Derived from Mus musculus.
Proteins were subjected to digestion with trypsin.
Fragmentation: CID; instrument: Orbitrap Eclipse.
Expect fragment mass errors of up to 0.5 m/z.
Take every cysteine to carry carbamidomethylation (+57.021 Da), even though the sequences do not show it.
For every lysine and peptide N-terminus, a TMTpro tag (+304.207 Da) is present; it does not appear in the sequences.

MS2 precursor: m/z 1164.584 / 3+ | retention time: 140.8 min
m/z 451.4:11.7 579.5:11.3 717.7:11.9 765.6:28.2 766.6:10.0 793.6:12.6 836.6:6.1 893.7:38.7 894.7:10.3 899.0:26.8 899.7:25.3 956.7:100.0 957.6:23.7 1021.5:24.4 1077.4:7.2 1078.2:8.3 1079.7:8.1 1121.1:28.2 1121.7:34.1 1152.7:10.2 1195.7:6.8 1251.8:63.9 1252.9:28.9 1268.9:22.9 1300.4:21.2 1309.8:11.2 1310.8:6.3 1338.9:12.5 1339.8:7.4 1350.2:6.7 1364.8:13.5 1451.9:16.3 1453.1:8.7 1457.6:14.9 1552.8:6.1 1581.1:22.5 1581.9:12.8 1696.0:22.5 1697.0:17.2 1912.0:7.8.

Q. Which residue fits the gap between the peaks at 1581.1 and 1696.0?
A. The gap equals 114.9 and corresponds to aspartate (D), which has a residue mass of 115.0.

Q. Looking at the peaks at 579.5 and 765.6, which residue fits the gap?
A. Gap of 186.1 observed, consistent with residue mass 186.1 for tryptophan (W).

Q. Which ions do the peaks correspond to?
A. y1 +K at 451.4, y2 +Q at 579.5, y3 +W at 765.6, y4 +A at 836.6, y5 +G at 893.7, y6 +W at 1079.7, y8 +DD at 1309.8, y10 +DQ at 1552.8, y12²⁺ +PF at 899.0, y13 +D at 1912.0, y15²⁺ +IE at 1077.4, y16²⁺ +S at 1121.1, y19²⁺ +PVV at 1268.9, y20²⁺ +Y at 1350.2, b4 at 793.6, b7 +YPV at 1152.7, b8 +V at 1251.8, b9 +S at 1338.9, b10 +I at 1451.9, b11 +E at 1581.1, b12 +D at 1696.0, b19²⁺ at 1300.4, b22²⁺ +GAW at 1457.6, b5 or y13²⁺ at 956.7, y3 M+1 at 766.6, y5 M+1 at 894.7, b8 M+1 at 1252.9, b9 M+1 at 1339.8, b11 M+1 at 1581.9, b12 M+1 at 1697.0

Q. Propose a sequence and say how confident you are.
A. FVQNYPVVSIEDPFDQDDWGAWQK
Probability correct: 99%
Close rivals: -

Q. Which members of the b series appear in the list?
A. b4, b7, b8, b9, b10, b11, b12, b19 and b22.

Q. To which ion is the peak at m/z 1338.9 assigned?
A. At m/z 1338.9: b9, corresponding to the first 9 residues (FVQNYPVVS), charge 1+.